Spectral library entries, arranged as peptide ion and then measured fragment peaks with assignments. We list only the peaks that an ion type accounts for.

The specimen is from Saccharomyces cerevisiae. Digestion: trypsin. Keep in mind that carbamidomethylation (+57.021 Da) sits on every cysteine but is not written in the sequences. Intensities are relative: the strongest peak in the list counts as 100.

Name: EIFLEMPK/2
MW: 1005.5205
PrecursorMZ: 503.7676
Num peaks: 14
120.081 89 Imm-F
129.102 32 y1-H2O
130.086 15 y1-NH3
147.112 27 y1
215.139 80 a2
226.155 12 y2-H2O
243.135 25 b2
244.166 100 y2
372.192 23 b3-H2O
375.208 31 y3
390.200 30 b3
486.240 19 y4-H2O
617.333 41 y5
764.410 60 y6
Confidence: 0.99

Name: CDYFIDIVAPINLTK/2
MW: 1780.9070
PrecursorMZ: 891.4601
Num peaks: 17
276.064 74 b2
279.096 9 internal-DY
283.143 11 internal-YF-CO
311.137 10 internal-YF
325.186 24 internal-PIN
396.221 8 internal-APIN
411.131 18 a3
438.270 13 internal-PINL
439.127 100 b3
475.288 23 y4
558.203 16 a4
586.195 16 b4
685.423 67 y6
756.458 38 y7
855.528 25 y8
1083.630 31 y10
1196.725 17 y11
Confidence: 0.99

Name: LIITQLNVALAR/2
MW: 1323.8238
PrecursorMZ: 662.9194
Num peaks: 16
175.119 19 y1
197.129 11 internal-IT-H2O
199.180 82 a2
212.102 7 internal-TQ-H2O
215.138 14 internal-IT
227.175 62 b2
230.112 9 internal-TQ
340.257 7 b3
430.277 14 y4
529.345 8 y5
643.388 36 y6
756.473 58 y7
867.505 7 y8-NH3
884.529 33 y8
985.578 100 y9
1098.660 77 y10
Confidence: 0.99